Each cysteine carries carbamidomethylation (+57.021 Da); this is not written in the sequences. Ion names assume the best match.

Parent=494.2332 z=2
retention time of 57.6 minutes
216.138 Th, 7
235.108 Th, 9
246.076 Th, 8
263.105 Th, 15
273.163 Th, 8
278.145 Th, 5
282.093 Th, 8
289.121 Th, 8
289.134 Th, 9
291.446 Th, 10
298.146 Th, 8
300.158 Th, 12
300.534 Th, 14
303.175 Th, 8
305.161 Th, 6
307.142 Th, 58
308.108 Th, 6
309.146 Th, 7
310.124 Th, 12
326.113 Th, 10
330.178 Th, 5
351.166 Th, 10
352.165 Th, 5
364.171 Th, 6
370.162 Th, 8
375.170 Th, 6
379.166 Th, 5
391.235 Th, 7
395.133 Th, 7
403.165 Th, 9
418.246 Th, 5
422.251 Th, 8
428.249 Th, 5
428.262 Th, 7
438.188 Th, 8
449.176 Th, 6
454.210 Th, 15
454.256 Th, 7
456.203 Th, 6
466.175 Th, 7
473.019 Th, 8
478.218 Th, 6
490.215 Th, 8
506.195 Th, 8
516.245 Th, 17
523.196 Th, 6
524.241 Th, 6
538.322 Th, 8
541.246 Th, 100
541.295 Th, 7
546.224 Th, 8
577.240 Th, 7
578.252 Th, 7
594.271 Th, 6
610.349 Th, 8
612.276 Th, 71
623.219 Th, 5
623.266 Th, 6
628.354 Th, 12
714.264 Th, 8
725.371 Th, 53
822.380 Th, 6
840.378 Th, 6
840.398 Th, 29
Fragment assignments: y2 at 307.142 | y3 at 454.210 | y4 at 541.246 | y5 at 612.276 | y6 at 725.371 | y7 at 840.398 | b2 at 263.105 | y2-18 at 289.134 | y5-18 at 594.271 | y7-18 at 822.380 | b5-18 at 516.245 | a2 at 235.108 | int. DLA at 300.158 | int. FC at 308.108 | int. ASFC at 466.175
Best hit: FDLASFCK
Est. probability: 99%
Cleavages seen: 6 of 7
Residues whose order the peaks leave open: C7-K8

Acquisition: The study characterises the proteome of rainbow trout coelomic fluid and looks for proteins that explain why salmonid eggs stay viable after ovulation. Coelomic fluid from three salmonid species was compared with ovarian fluid from non-salmonid fishes. Rainbow trout coelomic fluid was also fractionated by gel filtration and anion exchange, and the fractions that preserved egg viability were analysed. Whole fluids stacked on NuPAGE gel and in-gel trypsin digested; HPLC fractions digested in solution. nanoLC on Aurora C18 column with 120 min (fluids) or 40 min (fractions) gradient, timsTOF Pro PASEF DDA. Proteins were digested with trypsin. Acquired on timsTOF Pro.